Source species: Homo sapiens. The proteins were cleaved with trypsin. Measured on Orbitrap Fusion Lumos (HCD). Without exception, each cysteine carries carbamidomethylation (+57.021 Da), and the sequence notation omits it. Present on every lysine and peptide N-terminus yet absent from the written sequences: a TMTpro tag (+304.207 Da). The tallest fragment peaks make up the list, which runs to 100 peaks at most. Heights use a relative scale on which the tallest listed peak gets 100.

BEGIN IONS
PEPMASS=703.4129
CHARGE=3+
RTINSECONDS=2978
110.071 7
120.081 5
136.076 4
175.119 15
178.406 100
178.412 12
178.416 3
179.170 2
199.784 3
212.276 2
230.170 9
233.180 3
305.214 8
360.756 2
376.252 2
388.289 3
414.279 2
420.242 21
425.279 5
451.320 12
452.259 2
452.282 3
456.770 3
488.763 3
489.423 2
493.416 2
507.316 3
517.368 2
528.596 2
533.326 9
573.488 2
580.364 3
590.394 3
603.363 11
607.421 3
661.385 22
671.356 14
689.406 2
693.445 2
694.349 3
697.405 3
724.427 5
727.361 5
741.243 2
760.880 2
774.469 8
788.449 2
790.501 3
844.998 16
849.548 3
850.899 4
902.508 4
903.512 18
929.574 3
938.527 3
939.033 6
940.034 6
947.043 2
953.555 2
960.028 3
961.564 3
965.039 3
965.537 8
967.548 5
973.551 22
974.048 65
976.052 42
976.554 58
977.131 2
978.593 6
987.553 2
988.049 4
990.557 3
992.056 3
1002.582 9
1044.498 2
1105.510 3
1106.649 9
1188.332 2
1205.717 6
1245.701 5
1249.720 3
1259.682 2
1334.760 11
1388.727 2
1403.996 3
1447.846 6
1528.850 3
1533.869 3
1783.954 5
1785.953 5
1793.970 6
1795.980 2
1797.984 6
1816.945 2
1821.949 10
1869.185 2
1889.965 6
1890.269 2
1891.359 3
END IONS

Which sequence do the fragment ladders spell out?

The precursor appears at m/z 703.4129 with charge 3+; its neutral mass is 2107.217 Da.

From a start of water plus a proton (19.018), the y ions read from the C-terminal end:
y1 175.119: +156.101 = R
y2 607.421: +432.302 = K(+304.21)
y4 849.548: +242.127 = maybe E + L/I; order not shown
y5 978.593: +129.045 = E
y6 1106.649: +128.056 = Q
y7 1205.717: +99.068 = V
y8 1334.760: +129.043 = E
y9 1447.846: +113.086 = L/I
Last y ion to whole peptide (MH+): 660.38 = an unassigned stretch

The b-ion series, read from the N-terminus, with a start of 1.007 (one proton):
b1 420.242: +419.235 = D with the terminal +304.21
b2 533.326: +113.084 = L/I
b3 661.385: +128.059 = Q
b4 774.469: +113.084 = L/I
b5 903.512: +129.043 = E
b6 1002.582: +99.070 = V
b8 1259.682: +257.100 = maybe A + W, or C(+57.02) + P, or E + Q; order not shown
b9 1388.727: +129.045 = E
(MH+ - H2O) less the final b ion: 701.49 = an unassigned stretch

Joining the ladders at b 1388.727 and y 607.421: 113.08 = L/I

The spectrum is assigned to DLQIEVQEELKR, calculated mass 2107.213 Da. The steps do not tell L from I, so the letters chosen there are not shown by the ladders.

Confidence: 0.99
Labelled peaks: 661.385 is b3+, 420.242 is b1+, 903.512 is b5+, 844.998 is y11++, 175.119 is y1+, 1334.760 is y8+, 603.363 is y7++, 533.326 is b2+, 1002.582 is b6+, 1106.649 is y6+, 305.214 is whole tag, 774.469 is b4+, 1205.717 is y7+, 1447.846 is y9+, 978.593 is y5+, 425.279 is y4++, 724.427 is y9++, 849.548 is y4+, 961.564 is y5-NH3+, 697.405 is p-H2O+++, 607.421 is y2+, 590.394 is y2-NH3+, 360.756 is y3++, 1388.727 is b9+, 1259.682 is b8+, 788.449 is y10++